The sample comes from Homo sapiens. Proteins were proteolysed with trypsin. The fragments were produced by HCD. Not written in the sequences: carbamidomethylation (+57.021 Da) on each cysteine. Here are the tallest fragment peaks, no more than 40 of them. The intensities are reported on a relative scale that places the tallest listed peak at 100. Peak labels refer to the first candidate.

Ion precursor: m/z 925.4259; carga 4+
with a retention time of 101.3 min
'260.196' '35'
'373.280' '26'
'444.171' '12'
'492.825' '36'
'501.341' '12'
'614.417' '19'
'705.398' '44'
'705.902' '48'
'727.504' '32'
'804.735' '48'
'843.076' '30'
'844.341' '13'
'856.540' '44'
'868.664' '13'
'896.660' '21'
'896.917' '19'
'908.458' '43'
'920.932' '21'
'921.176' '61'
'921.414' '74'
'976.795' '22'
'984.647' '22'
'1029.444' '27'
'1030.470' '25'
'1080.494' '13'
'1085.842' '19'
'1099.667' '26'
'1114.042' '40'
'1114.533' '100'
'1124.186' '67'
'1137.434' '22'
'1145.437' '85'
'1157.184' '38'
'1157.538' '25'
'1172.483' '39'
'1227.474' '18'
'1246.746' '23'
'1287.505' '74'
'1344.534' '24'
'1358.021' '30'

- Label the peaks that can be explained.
  b20++ at 1145.437, b11 at 1287.505, y28+++ at 1124.186, prec-NH3++++ at 921.176, y20+++ at 804.735, y11++ isotope at 705.902, y7 at 856.540, y11++ at 705.398, y18++ at 1114.042, b10 at 1172.483, y8++ at 492.825, y2 at 260.196, y6 at 727.504, y21+++ at 843.076, b23++ at 1358.021, y3 at 373.280, y9 at 1099.667, b12 at 1344.534, y10 at 1246.746, y8 at 984.647, prec-H2O++++ at 920.932, y5 at 614.417, y27+++ at 1085.842, b4 at 444.171, y4 at 501.341

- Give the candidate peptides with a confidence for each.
  DNVDAQEREDDGKGEEEEEDYFDKELIQLIK (secure, 99%)

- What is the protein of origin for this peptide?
  Zinc finger protein 106 (ZNF106, Q9H2Y7), residues 46 to 76.

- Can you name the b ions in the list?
  b4, b10, b11, b12, b20 and b23.

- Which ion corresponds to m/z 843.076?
  mz=843.076; ion=y21+++; description=the last 21 residues (DGKGEEEEEDYFDKELIQLIK), charge 3+